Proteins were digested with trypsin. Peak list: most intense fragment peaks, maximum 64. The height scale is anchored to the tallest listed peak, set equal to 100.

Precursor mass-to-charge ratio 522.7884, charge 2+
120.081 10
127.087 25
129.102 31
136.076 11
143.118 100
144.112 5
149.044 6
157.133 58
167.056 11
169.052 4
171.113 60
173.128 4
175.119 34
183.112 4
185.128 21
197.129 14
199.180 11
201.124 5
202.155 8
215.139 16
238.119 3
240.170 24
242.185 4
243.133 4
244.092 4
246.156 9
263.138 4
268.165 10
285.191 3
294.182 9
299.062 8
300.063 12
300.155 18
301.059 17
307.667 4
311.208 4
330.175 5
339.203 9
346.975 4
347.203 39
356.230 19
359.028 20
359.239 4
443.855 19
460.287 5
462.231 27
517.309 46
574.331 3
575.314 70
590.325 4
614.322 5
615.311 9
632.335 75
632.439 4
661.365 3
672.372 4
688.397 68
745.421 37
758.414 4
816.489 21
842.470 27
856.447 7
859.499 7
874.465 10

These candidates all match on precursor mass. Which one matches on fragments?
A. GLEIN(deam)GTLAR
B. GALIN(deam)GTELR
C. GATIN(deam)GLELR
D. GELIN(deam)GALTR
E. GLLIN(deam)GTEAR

A

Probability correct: 0.99
Peak assignments: 143.118 [a2] | 632.335 [y6] | 171.113 [b2] | 517.309 [y5] | 745.421 [y7] | 175.119 [y1] | 300.155 [b3] | 874.465 [y8] | 246.156 [y2] | 615.311 [y6-NH3] | 856.447 [y8-H2O] | 460.287 [y4] | 614.322 [y6-H2O] | 359.239 [y3] | 307.667 [y6-H2O++]